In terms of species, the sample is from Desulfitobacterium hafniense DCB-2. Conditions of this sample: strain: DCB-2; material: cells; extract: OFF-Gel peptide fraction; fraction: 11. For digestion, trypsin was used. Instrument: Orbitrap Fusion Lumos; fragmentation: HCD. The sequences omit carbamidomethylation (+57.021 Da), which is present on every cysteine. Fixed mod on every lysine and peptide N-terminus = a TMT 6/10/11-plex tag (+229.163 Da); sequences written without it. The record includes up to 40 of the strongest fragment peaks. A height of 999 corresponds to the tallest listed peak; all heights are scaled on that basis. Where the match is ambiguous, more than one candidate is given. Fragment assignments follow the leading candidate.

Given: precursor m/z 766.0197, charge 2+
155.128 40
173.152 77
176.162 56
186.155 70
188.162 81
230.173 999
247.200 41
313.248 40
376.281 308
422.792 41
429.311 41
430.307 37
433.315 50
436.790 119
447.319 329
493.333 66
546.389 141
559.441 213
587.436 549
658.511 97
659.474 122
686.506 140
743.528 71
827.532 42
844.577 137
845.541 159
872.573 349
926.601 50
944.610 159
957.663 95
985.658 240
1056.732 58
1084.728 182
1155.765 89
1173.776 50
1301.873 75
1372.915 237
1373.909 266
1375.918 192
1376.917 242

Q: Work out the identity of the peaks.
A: 376.28 y1+ +K, 447.32 y2+ +A, 546.39 y3+ +V, 659.47 y4+ +L, 845.54 y6+ +GE, 944.61 y7+ +V, 587.44 b1+ +K, 686.51 b2+ +V, 743.53 b3+ +G, 872.57 b4+ +E, 436.79 b4++, 985.66 b5+ +L, 493.33 b5++, 1084.73 b6+ +V, 1155.77 b7+ +A, 429.31 y2-H2O+, 827.53 y6-H2O+, 926.60 y7-H2O+, 559.44 a1+, 658.51 a2+, 844.58 a4+, 957.66 a5+, 1056.73 a6+, 230.17 cleaved tag

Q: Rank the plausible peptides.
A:
1. KVGELVAK | 99%

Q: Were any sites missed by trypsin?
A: The chain stayed uncut after K1, which makes 1.

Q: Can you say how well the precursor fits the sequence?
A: The calculated value is m/z 766.0130, and the resulting error is +8.8 ppm.